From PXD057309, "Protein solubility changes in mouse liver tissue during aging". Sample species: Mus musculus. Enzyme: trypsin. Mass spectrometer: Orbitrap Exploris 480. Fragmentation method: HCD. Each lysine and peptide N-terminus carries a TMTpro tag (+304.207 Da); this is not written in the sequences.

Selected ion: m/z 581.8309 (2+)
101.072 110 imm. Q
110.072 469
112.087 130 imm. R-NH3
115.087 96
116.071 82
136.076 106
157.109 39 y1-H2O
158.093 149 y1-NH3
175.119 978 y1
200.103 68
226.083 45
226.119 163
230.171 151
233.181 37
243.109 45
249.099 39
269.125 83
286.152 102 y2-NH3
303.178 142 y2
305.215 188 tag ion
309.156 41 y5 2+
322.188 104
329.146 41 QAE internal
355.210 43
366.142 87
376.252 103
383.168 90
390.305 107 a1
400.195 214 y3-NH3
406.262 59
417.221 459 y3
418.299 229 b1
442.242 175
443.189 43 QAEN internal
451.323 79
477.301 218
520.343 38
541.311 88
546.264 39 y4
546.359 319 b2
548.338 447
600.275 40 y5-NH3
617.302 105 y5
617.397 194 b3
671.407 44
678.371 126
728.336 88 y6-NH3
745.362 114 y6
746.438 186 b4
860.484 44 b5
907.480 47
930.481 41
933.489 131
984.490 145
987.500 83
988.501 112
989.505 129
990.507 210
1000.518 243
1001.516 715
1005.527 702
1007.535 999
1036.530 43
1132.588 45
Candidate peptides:
1. LQAENQR [very strong]
Modified residues: only the fixed ones
Error: +3.9 ppm
Share of listed intensity explained: 38%
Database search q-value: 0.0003
Source protein: Conserved oligomeric Golgi complex subunit 6 (Cog6, Q8R3I3)
Taxon: Mus musculus
Residues whose order the peaks leave open: none